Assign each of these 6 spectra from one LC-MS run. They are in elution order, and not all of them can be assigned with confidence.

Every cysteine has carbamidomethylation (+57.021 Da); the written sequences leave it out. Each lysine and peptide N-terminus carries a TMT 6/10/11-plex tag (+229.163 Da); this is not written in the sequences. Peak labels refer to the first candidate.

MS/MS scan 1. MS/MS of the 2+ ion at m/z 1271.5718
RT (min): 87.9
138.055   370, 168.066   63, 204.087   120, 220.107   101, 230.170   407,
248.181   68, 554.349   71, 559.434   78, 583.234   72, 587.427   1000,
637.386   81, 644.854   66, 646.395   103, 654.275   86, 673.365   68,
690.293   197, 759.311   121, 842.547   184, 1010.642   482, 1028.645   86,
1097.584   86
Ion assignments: 690.29: y7+; 587.43: b1+ +K; 842.55: b4+ +PAS; 759.31: y8-H3PO4+; 1010.64: b6-H3PO4+; 559.43: a1+; 230.17: intact tag
Best candidate: KPASVS(ph)PTT(ph)PTS(ph)PTEGEAS, probability 50% / KPASVS(ph)PT(ph)TPTS(ph)PTEGEAS, probability 10% / KPASVS(ph)PT(ph)T(ph)PTSPTEGEAS, probability 10% / something else, probability 30%
Too few site-determining ions to place the modification firmly.

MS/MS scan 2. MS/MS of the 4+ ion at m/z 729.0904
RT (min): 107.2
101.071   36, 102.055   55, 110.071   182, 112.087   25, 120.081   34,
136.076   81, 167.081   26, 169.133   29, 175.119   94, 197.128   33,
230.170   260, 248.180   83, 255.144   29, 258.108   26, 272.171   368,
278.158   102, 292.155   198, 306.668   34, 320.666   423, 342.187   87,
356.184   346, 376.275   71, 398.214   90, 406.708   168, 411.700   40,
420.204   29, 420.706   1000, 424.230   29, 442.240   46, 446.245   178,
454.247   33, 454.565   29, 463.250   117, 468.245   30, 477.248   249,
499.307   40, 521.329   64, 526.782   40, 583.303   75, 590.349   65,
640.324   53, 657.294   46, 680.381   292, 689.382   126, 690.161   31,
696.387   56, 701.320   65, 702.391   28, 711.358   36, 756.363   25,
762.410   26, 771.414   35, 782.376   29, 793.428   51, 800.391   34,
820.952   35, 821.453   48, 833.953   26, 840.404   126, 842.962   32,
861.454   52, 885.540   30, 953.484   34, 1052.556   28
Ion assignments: 175.12: y1+ +R; 272.17: y2+ +P; 446.25: b2+ +TD; 583.30: b3+ +H; 292.16: b3++; 640.32: b4+ +G; 320.67: b4++; 711.36: b5+ +A; 356.18: b5++; 840.40: b6+ +E; 420.71: b6++; 953.48: b7+ +I; 477.25: b7++; 1052.56: b8+ +V; 526.78: b8++; 255.14: y2-NH3+; 442.24: y4-H3PO4+; 701.32: y7-H3PO4+; 800.39: y8-H3PO4+; 411.70: b6-H2O++; 468.25: b7-H2O++; 169.13: internal PV-CO; 197.13: internal PV; 258.11: internal GAE; 102.06: E immonium; 110.07: H immonium; 112.09: R-NH3 immonium; 136.08: Y immonium; 230.17: intact tag
Best candidate: TDHGAEIVY(ph)KS(ph)PVVSGDTS(ph)PR, probability 85% / TDHGAEIVYKS(ph)PVVS(ph)GDTS(ph)PR, probability 5%
Too few site-determining ions to place the modification firmly.
Precursor mass error: +5.5 ppm; Share of listed intensity explained: 67%; Bond coverage: 9 of 20; From protein: Microtubule-associated protein tau (Mapt, P10637); Species: Mus musculus

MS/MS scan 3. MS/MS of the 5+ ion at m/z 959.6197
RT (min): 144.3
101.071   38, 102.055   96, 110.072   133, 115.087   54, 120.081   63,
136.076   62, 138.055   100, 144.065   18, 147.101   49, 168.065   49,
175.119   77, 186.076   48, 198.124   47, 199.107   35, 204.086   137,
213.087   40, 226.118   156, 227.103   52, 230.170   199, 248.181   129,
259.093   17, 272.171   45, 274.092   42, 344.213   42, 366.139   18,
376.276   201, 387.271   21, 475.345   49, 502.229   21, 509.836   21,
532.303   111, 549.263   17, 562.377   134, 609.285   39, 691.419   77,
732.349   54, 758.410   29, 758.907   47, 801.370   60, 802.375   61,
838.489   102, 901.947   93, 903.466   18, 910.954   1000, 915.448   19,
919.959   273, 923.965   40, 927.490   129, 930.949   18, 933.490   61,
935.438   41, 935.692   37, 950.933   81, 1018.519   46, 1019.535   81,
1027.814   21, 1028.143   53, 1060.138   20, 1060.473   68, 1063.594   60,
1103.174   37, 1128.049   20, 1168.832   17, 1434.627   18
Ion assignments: 376.28: y1+ +K; 475.35: y2+ +V; 562.38: y3+ +S; 691.42: y4+ +E; 838.49: y5+ +F; 1063.59: y7+ +PQ; 532.30: y7++; 801.37: y11++; 758.41: b10++; 101.07: Q immonium; 102.06: E immonium; 120.08: F immonium; 230.17: intact tag; 758.91: b10++ 13C
Best candidate: DLKGPSSQEDESGGLEDS(ph)PDRGACS(ph)T(ph)PEMPQFESVK, probability 15% / DLKGPSSQEDES(ph)GGLEDS(ph)PDRGACST(ph)PEMPQFESVK, probability 15% / DLKGPSSQEDES(ph)GGLEDS(ph)PDRGACS(ph)TPEMPQFESVK, probability 5% / something else, probability 65%
Too few site-determining ions to place the modification firmly.

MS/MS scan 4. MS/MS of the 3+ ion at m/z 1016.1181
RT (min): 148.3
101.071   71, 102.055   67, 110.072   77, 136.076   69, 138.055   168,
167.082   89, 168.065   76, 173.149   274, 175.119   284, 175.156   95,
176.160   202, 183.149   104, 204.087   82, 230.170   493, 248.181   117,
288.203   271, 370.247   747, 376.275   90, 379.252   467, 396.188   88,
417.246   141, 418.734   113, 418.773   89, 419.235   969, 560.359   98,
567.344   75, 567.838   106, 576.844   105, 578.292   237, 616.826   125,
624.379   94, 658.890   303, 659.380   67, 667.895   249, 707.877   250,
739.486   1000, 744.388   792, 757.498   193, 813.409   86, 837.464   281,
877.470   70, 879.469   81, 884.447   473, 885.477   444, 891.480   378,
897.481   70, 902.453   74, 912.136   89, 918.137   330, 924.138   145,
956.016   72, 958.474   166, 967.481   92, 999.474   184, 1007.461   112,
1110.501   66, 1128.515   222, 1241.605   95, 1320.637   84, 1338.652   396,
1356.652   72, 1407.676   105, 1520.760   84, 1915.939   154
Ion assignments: 175.12: y1+ +R; 288.20: y2+ +L; 417.25: y3+ +E; 744.39: y6+ +PTE; 813.41: y7-H3PO4+; 884.45: y8-H3PO4+; 999.47: y9-H3PO4+; 1128.52: y10-H3PO4+; 1241.61: y11-H3PO4+; 1338.65: y12-H3PO4+; 1007.46: y18-H3PO4++; 837.46: b3-H3PO4+; 419.24: b3-H3PO4++; 616.83: b7-H3PO4++; 396.19: internal PPSN; 102.06: E immonium; 230.17: intact tag
Best candidate: S(ph)KT(ph)PPSNLS(ph)PIEDAS(ph)PTEELR, probability 45% / S(ph)KTPPS(ph)NLS(ph)PIEDAS(ph)PTEELR, probability 35% / SKT(ph)PPS(ph)NLS(ph)PIEDAS(ph)PTEELR, probability 20%
Too few site-determining ions to place the modification firmly.
From protein: Protein bassoon (Bsn, O88737); Species: Mus musculus

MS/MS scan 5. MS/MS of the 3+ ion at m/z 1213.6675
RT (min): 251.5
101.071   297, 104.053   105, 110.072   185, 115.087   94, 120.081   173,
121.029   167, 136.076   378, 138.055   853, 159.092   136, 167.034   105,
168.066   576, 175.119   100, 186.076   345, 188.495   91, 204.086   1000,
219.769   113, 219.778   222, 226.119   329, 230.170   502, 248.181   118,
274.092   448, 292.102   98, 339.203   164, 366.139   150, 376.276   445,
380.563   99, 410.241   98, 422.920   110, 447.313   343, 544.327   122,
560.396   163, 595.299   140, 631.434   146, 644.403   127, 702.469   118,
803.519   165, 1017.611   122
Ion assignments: 376.28: y1+ +K; 447.31: y2+ +A; 560.40: y3+ +L; 631.43: y4+ +A; 702.47: y5+ +A; 803.52: y6+ +T; 1017.61: y8+ +DV; 544.33: b3+ +LSN; 101.07: Q immonium; 230.17: intact tag
Best candidate: LSNVS(ph)SSGSINLLESPQLATLAEDVTAALAK via the M+1 peak, probability 20% / LSNVSS(ph)SGSINLLESPQLATLAEDVTAALAK via the M+1 peak, probability 15% / LSNVSSSGSINLLES(ph)PQLATLAEDVTAALAK via the M+1 peak, probability 15% / LSNVSSS(ph)GSINLLESPQLATLAEDVTAALAK via the M+1 peak, probability 15% / something else, probability 35%
Too few site-determining ions to place the modification firmly.

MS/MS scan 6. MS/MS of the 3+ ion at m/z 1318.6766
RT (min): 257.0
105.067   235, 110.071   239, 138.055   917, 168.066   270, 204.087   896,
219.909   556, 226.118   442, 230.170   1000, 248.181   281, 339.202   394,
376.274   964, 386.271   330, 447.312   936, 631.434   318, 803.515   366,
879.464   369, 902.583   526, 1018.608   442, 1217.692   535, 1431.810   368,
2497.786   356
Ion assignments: 376.27: y1+ +K; 447.31: y2+ +A; 631.43: y4+ +AL; 803.52: y6+ +TA; 902.58: y7+ +V; 1217.69: y10+ +AED; 1431.81: y12+ +TL; 386.27: b1+ +R; 879.46: b5+; 226.12: internal PQ; 339.20: internal PQL; 230.17: intact tag
Best candidate: RLS(ph)NVSSS(ph)GSINLLES(ph)PQLATLAEDVTAALAK, probability 15% / RLS(ph)NVSS(ph)SGSINLLES(ph)PQLATLAEDVTAALAK, probability 15% / RLS(ph)NVSSSGS(ph)INLLES(ph)PQLATLAEDVTAALAK, probability 15% / RLS(ph)NVS(ph)SSGSINLLES(ph)PQLATLAEDVTAALAK, probability 10% / something else, probability 45%
Too few site-determining ions to place the modification firmly.

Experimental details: Organism of origin: Mus musculus. Recorded for this sample: method: TMT labelled, phosphopeptide enrichment, LC-MS/MS. Proteolysis: trypsin. Peptides were fragmented with HCD.